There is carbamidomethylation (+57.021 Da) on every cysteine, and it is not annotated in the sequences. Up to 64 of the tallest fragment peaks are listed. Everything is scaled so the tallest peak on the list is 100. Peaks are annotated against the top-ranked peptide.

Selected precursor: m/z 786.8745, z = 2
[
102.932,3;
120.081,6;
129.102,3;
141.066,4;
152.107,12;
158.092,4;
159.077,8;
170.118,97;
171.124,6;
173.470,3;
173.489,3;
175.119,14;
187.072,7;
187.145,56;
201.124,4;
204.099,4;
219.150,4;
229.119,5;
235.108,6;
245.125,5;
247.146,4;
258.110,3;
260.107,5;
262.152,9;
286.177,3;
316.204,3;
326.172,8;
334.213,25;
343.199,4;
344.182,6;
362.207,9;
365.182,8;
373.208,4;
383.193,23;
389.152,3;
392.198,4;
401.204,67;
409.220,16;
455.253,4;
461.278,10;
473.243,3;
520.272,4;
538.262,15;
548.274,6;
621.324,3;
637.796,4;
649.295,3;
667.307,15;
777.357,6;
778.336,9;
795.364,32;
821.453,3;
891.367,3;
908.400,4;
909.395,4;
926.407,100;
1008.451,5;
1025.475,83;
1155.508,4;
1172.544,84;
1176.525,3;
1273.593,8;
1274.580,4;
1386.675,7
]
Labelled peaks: 175.119 -> y_1 +R | 262.152 -> y_2 +S | 409.220 -> y_3 +F | 538.262 -> y_4 +E | 667.307 -> y_5 +E | 795.364 -> y_6 +Q | 926.407 -> y_7 +M | 1025.475 -> y_8 +V | 1172.544 -> y_9 +F | 1386.675 -> y_10 +K[+86.0368] | 187.072 -> b_2 +GE | 401.204 -> b_3 +K[+86.0368] | 548.274 -> b_4 +F | 158.092 -> y_1-17 | 245.125 -> y_2-17 | 392.198 -> y_3-17 | 649.295 -> y_5-18 | 777.357 -> y_6-18 | 778.336 -> y_6-17 | 908.400 -> y_7-18 | 1008.451 -> y_8-17 | 1155.508 -> y_9-17 | 383.193 -> b_3-18 | 159.077 -> a_2 | 373.208 -> a_3 | 219.150 -> internal-FV-28 | 235.108 -> internal-FS | 247.146 -> internal-FV | 258.110 -> internal-QE | 260.107 -> internal-MQ | 326.172 -> internal-EK[+86.0368]-18 | 334.213 -> internal-K[+86.0368]F-28 | 344.182 -> internal-EK[+86.0368] | 362.207 -> internal-K[+86.0368]F | 389.152 -> internal-MQE | 461.278 -> internal-K[+86.0368]FV | 120.081 -> immonium F
Proposed peptide: GEK[+86.0368]FVMQEEFSR, very likely
Modified residues: hydroxyisobutyrylation on K3
Molecular formula: C69H105N17O23S
Error: +3.5 ppm
Backbone bonds with an ion: 10 of 11
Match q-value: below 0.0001
Taxon: Mus musculus
Measured neutral mass: 1571.734 Da
Order not shown by the fragments: G1-E2

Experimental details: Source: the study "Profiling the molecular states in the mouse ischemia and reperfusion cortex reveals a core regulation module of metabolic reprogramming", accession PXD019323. In terms of species, the sample is from Mus musculus. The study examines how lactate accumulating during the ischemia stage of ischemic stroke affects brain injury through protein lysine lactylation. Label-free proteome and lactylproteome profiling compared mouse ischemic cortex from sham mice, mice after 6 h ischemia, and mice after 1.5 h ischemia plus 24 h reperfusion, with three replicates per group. Protein cleavage by trypsin. Instrument: Q Exactive Plus; fragmentation: HCD.